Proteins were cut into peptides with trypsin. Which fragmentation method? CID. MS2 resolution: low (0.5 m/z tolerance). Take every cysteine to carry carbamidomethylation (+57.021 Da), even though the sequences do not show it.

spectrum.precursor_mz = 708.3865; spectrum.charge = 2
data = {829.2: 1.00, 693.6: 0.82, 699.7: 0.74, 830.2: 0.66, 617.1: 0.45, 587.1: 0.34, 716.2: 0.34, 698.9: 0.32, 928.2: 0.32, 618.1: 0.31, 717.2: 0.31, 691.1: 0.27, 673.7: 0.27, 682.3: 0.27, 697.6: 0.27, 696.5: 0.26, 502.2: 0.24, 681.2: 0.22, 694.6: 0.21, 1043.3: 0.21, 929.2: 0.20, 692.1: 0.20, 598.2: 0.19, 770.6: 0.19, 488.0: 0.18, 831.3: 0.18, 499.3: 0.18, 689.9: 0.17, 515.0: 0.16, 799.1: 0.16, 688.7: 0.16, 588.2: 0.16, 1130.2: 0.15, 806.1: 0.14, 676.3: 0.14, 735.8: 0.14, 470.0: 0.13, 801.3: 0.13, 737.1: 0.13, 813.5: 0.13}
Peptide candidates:
* IGDSDVIVDLLEK	confident, 99%
Mods: none
Formula: C62H106N14O23
Precursor error: +2.1 ppm
Explained intensity: 40%
Backbone bonds with an ion: 6 of 12
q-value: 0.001
Observed mass: 1414.758 Da
Specificity: one end was not made by the enzyme
Identified fragments: b(5)-H2O 470.0, b(5) 488.0, y(4) 502.2, b(6) 587.1, b(6) iso1 588.2, y(5) 617.1, y(6) 716.2, b(8) 799.1, y(7) 829.2, y(7) iso1 830.2, y(8) 928.2, y(8) iso1 929.2, y(9) 1043.3